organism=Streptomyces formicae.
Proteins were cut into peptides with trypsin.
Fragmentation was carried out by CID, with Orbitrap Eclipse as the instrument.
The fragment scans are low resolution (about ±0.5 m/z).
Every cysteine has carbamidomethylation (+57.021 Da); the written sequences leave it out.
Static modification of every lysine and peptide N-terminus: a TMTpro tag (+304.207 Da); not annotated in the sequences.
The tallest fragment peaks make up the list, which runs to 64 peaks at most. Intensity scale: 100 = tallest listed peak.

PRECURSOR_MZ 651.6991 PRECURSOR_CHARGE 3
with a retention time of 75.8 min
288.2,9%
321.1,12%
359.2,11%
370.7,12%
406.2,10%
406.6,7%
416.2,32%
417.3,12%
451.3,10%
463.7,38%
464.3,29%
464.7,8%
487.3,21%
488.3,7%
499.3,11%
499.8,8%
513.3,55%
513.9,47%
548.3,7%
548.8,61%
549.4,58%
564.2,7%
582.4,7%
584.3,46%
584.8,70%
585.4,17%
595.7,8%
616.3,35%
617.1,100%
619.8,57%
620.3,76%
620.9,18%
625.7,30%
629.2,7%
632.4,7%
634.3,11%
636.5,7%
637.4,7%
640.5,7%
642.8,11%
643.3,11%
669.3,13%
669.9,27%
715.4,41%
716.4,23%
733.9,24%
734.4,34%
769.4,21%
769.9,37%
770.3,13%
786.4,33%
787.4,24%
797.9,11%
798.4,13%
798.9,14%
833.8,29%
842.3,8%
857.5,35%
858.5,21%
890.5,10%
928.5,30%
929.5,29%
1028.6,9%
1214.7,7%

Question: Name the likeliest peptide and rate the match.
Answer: QHAVADVAAAVEAGALR (prob. 0.99)

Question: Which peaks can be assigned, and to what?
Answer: 620.3 -> b(10)++, 584.8 -> b(9)++, 548.8 -> b(8)++, 513.3 -> b(7)++, 715.4 -> y(7), 463.7 -> b(6)++, 769.9 -> b(13)++, 857.5 -> y(9), 616.3 -> y(6), 734.4 -> b(12)++, 786.4 -> y(8), 416.2 -> y(4), 928.5 -> y(10), 833.8 -> b(15)++, 716.4 -> y(7) isotope, 858.5 -> y(9) isotope, 487.3 -> y(5), 798.4 -> b(14)++, 669.3 -> b(11)++, 321.1 -> b(3)++, 417.3 -> y(4) isotope, 370.7 -> b(4)++, 359.2 -> y(3), 406.2 -> b(5)++, 288.2 -> y(2), 488.3 -> y(5) isotope